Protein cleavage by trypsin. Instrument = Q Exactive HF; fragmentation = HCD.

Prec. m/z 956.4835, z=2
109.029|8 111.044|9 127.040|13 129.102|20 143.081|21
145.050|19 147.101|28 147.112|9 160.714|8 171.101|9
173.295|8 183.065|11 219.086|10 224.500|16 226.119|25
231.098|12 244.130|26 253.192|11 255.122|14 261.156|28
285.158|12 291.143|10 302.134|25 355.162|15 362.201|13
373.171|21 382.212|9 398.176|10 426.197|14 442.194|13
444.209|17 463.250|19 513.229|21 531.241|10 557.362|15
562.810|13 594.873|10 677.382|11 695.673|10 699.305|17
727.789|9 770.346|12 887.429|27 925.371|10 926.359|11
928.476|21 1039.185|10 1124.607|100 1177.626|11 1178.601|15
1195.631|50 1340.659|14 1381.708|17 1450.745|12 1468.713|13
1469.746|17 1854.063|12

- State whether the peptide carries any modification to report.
  No, none to report.

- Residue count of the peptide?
  18 amino acid residues.

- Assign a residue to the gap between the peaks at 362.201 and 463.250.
  The match is threonine (T): gap 101.049, residue mass 101.048.

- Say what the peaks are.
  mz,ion
129.102,y1-H2O
143.081,b2
147.112,y1
226.119,b3-H2O
231.098,int TE
244.130,b3
261.156,y2
302.134,int ATE
355.162,b4-H2O
362.201,y3
373.171,b4
426.197,b5-H2O
444.209,b5
463.250,y4
513.229,b6-H2O
531.241,b6
562.810,y10++
677.382,y6
699.305,b7-H2O
770.346,b8-H2O
928.476,y8
1124.607,y10
1177.626,y11-H2O
1178.601,y11-NH3
1195.631,y11
1381.708,y12
1450.745,y13-H2O

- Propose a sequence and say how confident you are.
  AATEASWAPVHNLTTTNK (confidence 0.99)

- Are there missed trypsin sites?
  None present.

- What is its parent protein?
  Uncharacterized protein (CHLRE_13g573500v5, A8HSW0), residues 117 to 134.

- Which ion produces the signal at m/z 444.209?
  m/z 444.209 is labelled b5, which refers to the first 5 residues (AATEA), charge 1+.

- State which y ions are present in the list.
  y1, y2, y3, y4, y6, y8, y10, y11 and y12.